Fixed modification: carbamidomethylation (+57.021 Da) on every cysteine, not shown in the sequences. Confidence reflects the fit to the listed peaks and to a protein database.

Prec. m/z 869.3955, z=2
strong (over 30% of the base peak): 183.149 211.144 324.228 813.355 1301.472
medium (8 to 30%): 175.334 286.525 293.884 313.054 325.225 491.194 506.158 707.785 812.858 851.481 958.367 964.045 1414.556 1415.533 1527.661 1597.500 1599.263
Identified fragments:
a(2)	183.149
b(2)	211.144
b(3)	324.228
y(4)	491.194
y(14)++	707.785
y(16)++	812.858
y(16)++ iso1	813.355
y(9)	958.367
y(13)	1301.472
y(14)	1414.556
y(15)	1527.661
Rank 1: IPIINGGDGSGEHPSQC
Reliability: very likely, 90%
Alternatives: -
PTMs: only the fixed ones
Calculated mass: 1736.7788 Da
Cleavage: one end was not made by the enzyme

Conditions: Enzymatic digestion was performed using trypsin. Instrument: Q Exactive HF; fragmentation: HCD.